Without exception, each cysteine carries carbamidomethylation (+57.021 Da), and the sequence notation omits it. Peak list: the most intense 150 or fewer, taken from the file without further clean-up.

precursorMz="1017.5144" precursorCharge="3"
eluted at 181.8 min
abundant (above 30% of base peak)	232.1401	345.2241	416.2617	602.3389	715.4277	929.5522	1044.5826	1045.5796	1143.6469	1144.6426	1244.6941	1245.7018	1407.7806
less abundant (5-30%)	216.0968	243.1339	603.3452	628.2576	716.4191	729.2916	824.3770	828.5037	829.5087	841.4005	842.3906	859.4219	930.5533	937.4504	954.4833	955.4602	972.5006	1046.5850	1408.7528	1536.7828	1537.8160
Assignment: NTDNSLTLILENGEEYTVDTLIWAIGR 0.99
Modifications: none
Error: -1.0 ppm
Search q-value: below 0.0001
Stretches of unproven order: N1-T2, D3-L8, L10-E14, G26-R27
Fragment ions: 232.1401 [y2 +GR], 345.2241 [y3 +I], 416.2617 [y4 +A], 602.3389 [y5 +W], 715.4277 [y6 +I], 828.5037 [y7 +L], 929.5522 [y8 +T], 1044.5826 [y9 +D], 1143.6469 [y10 +V], 1244.6941 [y11 +T], 1407.7806 [y12 +Y], 1536.7828 [y13 +E], 216.0968 [b2 +NT], 859.4219 [b8], 972.5006 [b9 +I], 628.2576 [b6-NH3], 729.2916 [b7-NH3], 841.4005 [b8-H2O], 842.3906 [b8-NH3], 954.4833 [b9-H2O], 955.4602 [b9-NH3], 243.1339 [internal LE], 603.3452 [y5 M+1], 829.5087 [y7 M+1], 930.5533 [y8 M+1], 1045.5796 [y9 M+1], 1046.5850 [y9 M+2], 1144.6426 [y10 M+1], 1245.7018 [y11 M+1]

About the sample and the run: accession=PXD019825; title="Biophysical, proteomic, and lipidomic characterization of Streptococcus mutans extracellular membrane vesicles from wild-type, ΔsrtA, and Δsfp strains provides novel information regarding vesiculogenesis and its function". The sample derives from Streptococcus mutans serotype C. Conditions of this sample: material: cytoplasmic membrane; medium: Terleckyj defined medium; genotype: sfp deletion. Digestion enzyme: trypsin. The experiment used Q Exactive HF as its mass spectrometer.